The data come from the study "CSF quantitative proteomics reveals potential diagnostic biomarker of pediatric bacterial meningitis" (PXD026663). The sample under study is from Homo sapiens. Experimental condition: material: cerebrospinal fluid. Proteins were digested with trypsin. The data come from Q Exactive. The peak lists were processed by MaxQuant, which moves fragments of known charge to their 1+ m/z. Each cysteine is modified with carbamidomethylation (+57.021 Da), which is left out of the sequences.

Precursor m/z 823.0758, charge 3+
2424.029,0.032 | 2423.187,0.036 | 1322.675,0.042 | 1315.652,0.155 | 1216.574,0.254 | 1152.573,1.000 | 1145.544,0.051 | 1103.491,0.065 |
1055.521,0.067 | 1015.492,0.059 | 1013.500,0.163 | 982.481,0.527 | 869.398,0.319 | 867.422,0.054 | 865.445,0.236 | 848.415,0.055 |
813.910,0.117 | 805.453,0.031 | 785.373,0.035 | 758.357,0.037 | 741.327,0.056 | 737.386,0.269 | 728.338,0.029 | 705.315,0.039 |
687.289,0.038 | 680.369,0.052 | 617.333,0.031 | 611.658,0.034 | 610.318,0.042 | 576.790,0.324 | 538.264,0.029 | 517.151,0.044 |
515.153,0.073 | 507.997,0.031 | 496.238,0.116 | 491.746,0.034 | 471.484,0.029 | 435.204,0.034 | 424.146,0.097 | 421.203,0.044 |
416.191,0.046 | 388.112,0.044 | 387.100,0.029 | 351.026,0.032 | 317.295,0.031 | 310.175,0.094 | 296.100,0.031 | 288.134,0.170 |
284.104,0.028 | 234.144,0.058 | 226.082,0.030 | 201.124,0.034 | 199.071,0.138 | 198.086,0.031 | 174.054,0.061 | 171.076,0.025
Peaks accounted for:
| m/z | ion |
|---|---|
| 234.144 | y2 |
| 680.369 | y6 |
| 737.386 | y7 |
| 865.445 | y8 |
| 1055.521 | y9 |
| 1152.573 | y10 |
| 576.790 | y10²⁺ |
| 1322.675 | y12 |
| 869.398 | b7 |
| 435.204 | b7²⁺ |
| 982.481 | b8 |
| 491.746 | b8²⁺ |
| 1145.544 | b9 |
| 1216.574 | b10 |
| 1315.652 | b11 |
| 848.415 | y8-NH3 |
| 201.124 | int(LS) |
| 288.134 | int(PW[+3.9949]) |
| 416.191 | int(PW[+3.9949]Q) |
Sequence: KAFCSFQIYAVPW[+3.9949]QGTMTLSK - 0.90
Molecular formula: C113H171N27O31S2 | Calculated mass: 2466.2076 Da | Precursor mass error: -0.8 ppm | Intensity explained: 66% | Source protein: Cystatin-C (CST3, P01034) | Organism: Homo sapiens | Precursor neutral mass: 2466.206 Da | Stretches of unproven order: K1-Q7, T16-L19, S20-K21